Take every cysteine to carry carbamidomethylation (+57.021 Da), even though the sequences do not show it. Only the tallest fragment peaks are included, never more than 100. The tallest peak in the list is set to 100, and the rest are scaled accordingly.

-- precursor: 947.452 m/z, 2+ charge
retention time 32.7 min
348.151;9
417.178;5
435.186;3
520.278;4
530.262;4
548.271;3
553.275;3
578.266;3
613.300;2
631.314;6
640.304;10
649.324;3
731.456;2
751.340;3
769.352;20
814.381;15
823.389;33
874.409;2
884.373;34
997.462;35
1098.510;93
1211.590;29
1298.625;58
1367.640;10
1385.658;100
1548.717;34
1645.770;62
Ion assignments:
m/z 553.28: y4
m/z 640.30: y5 +S
m/z 769.35: y6 +E
m/z 884.37: y7 +D
m/z 997.46: y8 +L
m/z 1098.51: y9 +T
m/z 1211.59: y10 +L
m/z 1298.63: y11 +S
m/z 1385.66: y12 +S
m/z 1548.72: y13 +Y
m/z 1645.77: y14 +P
m/z 823.39: y14++
m/z 751.34: y6-H2O
m/z 1367.64: y12-H2O
m/z 814.38: y14-H2O++
m/z 578.27: b5-H2O
m/z 435.19: int PYSS
m/z 548.27: int PYSSL
m/z 649.32: int PYSSLT
Peptide call: FTPYSSLTLDESYQSR, probability 0.99
PTMs: none | Molecular formula: C84H124N20O30 | Calculated monoisotopic mass: 1892.8792 Da | Share of listed intensity explained: 94% | Bonds covered: 11 of 15 | Precursor neutral mass: 1892.889 Da | Residues the ladder does not order: F1-T2, Y13-R16

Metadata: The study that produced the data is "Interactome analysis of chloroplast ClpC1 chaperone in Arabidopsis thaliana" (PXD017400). Material from Arabidopsis thaliana was analysed. Experimental condition: material: rosette leaf, StrepTactin affinity eluate. Proteins were cut into peptides with trypsin. Instrument | Q Exactive.